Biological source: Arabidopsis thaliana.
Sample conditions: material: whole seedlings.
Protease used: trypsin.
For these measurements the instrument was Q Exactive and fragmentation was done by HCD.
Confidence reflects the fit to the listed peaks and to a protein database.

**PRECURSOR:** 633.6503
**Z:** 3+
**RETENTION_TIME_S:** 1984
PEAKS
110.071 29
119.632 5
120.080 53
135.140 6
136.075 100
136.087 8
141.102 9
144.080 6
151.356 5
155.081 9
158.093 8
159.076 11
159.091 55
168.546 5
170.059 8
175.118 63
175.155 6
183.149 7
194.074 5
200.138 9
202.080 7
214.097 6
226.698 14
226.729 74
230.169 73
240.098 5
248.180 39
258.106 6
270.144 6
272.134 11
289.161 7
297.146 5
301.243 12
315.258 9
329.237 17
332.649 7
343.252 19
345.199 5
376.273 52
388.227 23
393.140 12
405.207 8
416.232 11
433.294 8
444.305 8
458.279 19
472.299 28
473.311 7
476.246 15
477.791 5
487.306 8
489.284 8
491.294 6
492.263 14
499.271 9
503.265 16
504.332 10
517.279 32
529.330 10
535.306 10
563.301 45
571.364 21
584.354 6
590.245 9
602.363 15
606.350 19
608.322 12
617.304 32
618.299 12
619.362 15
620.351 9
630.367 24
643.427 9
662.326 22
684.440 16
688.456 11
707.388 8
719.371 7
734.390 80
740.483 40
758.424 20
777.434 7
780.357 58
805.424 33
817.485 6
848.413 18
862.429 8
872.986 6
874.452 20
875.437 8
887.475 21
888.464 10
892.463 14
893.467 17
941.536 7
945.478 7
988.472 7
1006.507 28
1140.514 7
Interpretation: [TMT6plex]-LEFDASNIYNDVNR
Match probability: 99%
Formula: C80[13C]4H128N21[15N]O28
Share of listed intensity explained: 43%
Neutral mass: 1897.929 Da
Matched peaks: 175.118 y1, 289.161 y2, 388.227 y3, 503.265 y4, 617.304 y5, 780.357 y6, 893.467 y7, 343.252 b1, 472.299 b2, 619.362 b3, 734.390 b4, 805.424 b5, 892.463 b6, 1006.507 b7, 158.093 y1-NH3, 272.134 y2-NH3, 875.437 y7-H2O, 874.452 b6-H2O, 988.472 b7-H2O, 315.258 a1, 444.305 a2, 777.434 a5, 393.140 YND internal, 120.080 F immonium, 136.075 Y immonium, 230.169 whole tag, 618.299 y5+i